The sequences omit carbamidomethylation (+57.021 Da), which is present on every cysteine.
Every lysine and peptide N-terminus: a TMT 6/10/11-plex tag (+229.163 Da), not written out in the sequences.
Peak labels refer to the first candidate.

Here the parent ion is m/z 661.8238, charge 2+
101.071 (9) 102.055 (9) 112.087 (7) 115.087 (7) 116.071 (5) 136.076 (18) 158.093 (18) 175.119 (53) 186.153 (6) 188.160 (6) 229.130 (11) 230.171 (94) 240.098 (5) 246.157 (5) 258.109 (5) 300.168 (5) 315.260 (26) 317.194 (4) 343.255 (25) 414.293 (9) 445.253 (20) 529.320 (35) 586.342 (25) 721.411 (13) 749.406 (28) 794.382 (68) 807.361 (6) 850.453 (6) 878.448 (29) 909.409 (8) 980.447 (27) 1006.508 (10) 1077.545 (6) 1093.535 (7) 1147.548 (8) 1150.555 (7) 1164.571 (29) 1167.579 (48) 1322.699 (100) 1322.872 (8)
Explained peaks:
intact tag: 230.171
y1: 175.119
y1-NH3: 158.093
imm(Q): 101.071
imm(E): 102.055
imm(R-NH3): 112.087
b5: 807.361
Call: MEEMGVQGGR
ID confidence: 60%

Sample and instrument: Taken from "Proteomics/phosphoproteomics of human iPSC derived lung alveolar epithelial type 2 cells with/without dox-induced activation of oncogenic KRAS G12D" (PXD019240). Sample species: Homo sapiens. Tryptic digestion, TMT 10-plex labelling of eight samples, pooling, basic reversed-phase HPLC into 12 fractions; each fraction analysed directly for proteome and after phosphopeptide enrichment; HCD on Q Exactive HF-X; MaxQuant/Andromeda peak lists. Sample conditions: strain: iPSC line with NKX2-1 GFP and SFTPC tdTomato reporters; material: iPSC-derived alveolar epithelial type 2 cells; genotype: doxycycline-inducible KRAS G12D in AAVS1; extract: whole proteome; tmt mix: doxycycline vs vehicle. The digesting enzyme was trypsin. Instrument for these spectra: Q Exactive HF-X. Fragment m/z values are singly charged equivalents where a charge could be assigned, and as recorded otherwise.